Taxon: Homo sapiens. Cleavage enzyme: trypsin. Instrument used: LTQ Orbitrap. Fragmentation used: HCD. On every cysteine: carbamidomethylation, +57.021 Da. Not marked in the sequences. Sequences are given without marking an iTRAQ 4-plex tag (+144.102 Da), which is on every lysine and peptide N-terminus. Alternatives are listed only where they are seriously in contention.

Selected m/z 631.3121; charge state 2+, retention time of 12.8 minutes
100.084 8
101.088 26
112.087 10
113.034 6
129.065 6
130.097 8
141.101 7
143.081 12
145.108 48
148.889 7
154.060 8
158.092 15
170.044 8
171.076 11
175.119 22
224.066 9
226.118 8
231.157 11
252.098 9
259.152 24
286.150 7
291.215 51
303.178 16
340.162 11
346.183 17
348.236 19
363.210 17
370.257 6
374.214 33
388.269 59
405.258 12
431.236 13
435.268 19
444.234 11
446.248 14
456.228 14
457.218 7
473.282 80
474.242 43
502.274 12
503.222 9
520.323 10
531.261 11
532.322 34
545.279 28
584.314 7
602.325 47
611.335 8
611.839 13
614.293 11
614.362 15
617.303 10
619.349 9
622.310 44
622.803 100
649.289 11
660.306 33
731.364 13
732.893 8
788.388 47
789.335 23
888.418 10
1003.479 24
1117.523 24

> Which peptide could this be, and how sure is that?
NSQGEEVAQR (confidence 0.99)

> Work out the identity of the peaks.
parent-NH3(2+) = 622.803 | y4 = 473.282 | cleaved tag = 145.108 | y7 = 788.388 | y5 = 602.325 | parent-H2O(2+) = 622.310 | b3 = 474.242 | y3 = 374.214 | b5 = 660.306 | b1 = 259.152 | y9 = 1003.479 | y1 = 175.119 | b2 = 346.183 | y2 = 303.178 | y1-NH3 = 158.092 | a3 = 446.248 | b3-H2O = 456.228 | y6 = 731.364 | a1 = 231.157 | b4 = 531.261 | b7 = 888.418 | immonium R-NH3 = 112.087 | y2-NH3 = 286.150 | y5-H2O = 584.314 | b3-NH3 = 457.218